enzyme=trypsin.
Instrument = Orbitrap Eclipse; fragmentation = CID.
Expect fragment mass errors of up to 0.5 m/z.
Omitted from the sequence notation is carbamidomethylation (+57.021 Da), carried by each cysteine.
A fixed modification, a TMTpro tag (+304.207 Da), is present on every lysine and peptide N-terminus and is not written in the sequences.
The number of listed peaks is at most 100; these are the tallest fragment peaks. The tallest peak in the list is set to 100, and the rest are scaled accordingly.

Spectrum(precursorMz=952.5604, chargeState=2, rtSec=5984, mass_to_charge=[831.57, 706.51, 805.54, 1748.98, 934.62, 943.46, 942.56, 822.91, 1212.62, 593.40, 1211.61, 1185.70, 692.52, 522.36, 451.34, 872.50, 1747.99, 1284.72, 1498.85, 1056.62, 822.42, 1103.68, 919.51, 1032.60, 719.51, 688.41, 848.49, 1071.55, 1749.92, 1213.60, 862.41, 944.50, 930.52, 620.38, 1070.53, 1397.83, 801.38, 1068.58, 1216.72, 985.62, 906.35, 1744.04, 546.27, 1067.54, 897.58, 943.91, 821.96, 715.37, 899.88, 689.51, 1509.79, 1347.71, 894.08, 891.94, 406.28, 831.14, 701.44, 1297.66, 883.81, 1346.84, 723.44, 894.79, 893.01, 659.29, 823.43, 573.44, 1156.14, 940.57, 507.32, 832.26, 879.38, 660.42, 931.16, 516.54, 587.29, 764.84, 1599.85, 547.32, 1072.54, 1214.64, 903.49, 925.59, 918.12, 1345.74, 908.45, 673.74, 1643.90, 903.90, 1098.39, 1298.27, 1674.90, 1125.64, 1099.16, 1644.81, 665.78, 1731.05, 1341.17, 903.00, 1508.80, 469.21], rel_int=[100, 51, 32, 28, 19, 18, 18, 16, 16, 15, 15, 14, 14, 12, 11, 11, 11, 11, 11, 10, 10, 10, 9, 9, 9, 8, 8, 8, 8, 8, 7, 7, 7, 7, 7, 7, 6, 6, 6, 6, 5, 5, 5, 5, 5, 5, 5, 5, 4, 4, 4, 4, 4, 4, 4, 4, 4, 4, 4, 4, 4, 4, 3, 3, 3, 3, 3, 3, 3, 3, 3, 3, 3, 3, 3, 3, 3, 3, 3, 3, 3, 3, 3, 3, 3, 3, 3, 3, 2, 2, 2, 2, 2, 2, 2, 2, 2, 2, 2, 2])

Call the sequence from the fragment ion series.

For the precursor at m/z 952.5604 in charge state 2+, the neutral mass is 1903.106 Da.

The y ladder begins at 19.018 (water plus a proton) and is read from the C-terminus:
y? 587.29: +568.27 = an open gap
y? 688.41: +101.12 = T
y? 801.38: +112.97 = L/I
y? 872.50: +71.12 = A
y? 985.62: +113.12 = L/I
y? 1056.62: +71.00 = A
y? 1185.70: +129.08 = E
y? 1284.72: +99.02 = V
y? 1397.83: +113.11 = L/I
y? 1498.85: +101.02 = T
The last y ion falls 405.26 short of MH+, which corresponds to T with the terminal +304.21

With a proton (1.007) as the starting point, the b ladder from the N-terminus reads:
b1 406.28: +405.27 = T with the terminal +304.21
b2 507.32: +101.04 = T
b3 620.38: +113.06 = L/I
b4 719.51: +99.13 = V
b5 848.49: +128.98 = E
b6 919.51: +71.02 = A
b7 1032.60: +113.09 = L/I
b8 1103.68: +71.08 = A
b9 1216.72: +113.04 = L/I

Result: TTLVEALALT(568.27 Da), incomplete where a mass is shown. Read L as L or I.

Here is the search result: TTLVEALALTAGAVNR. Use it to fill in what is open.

The gap of 568.27 is AGAVNR, calculated 568.308.
Its calculated mass is 1903.106 Da, and the precursor gives 1903.106.

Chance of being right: 99%
Ions assigned: 943.46 [parent-H2O^2+]; 593.40 [y12^2+]; 1185.70 [y12]; 872.50 [y9]; 1284.72 [y13]; 1498.85 [y15]; 1056.62 [y11]; 1103.68 [b8]; 919.51 [b6]; 1032.60 [b7]; 719.51 [b4]; 688.41 [y7]; 848.49 [b5]; 620.38 [b3]; 1397.83 [y14]; 801.38 [y8]; 1216.72 [b9]; 985.62 [y10]; 689.51 [y7 iso1]; 406.28 [b1]; 701.44 [b4-H2O]; 507.32 [b2]; 587.29 [y6]